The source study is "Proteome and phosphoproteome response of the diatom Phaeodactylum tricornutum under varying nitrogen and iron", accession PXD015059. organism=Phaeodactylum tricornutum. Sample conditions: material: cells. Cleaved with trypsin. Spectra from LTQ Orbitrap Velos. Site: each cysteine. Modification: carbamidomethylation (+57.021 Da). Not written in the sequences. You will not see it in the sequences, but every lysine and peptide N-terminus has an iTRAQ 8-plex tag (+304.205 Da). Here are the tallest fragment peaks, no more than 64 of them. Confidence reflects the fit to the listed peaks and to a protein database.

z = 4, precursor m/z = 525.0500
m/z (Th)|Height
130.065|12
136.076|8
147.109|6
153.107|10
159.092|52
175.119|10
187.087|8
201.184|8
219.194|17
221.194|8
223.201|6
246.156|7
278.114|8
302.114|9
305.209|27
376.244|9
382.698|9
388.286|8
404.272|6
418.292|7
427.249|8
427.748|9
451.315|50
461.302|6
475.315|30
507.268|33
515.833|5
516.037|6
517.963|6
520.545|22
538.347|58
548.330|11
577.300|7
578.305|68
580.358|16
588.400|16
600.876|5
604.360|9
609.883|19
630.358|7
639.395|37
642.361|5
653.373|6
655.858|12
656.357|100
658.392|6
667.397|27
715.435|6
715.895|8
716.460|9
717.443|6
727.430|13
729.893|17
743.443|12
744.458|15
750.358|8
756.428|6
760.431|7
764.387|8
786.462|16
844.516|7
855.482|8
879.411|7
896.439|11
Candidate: SDAWDKFTSK (confident)
PTMs: only the fixed ones | Chemical formula: C74[13C]21H149N22[15N]3O27 | Calculated mass: 2096.1670 Da | Mass error: +1.8 ppm | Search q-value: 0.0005 | Protein match: Uncharacterized protein (PHATRDRAFT_44489, B7FUA5) | Organism: Phaeodactylum tricornutum | Order taken from the database: S1-D2
Peak assignments: 159.092 = immonium W, 302.114 = internal WD, 305.209 = whole tag, 451.315 = y1+, 507.268 = b2+, 520.545 = precursor-H2O++++, 538.347 = y2+, 548.330 = internal DK, 578.305 = b3+, 600.876 = y5-H2O++, 609.883 = y5++, 639.395 = y3+, 656.357 = b6++, 658.392 = y6-H2O++, 667.397 = y6++, 729.893 = b7++, 760.431 = y7++, 764.387 = b4+, 786.462 = y4+, 879.411 = b5+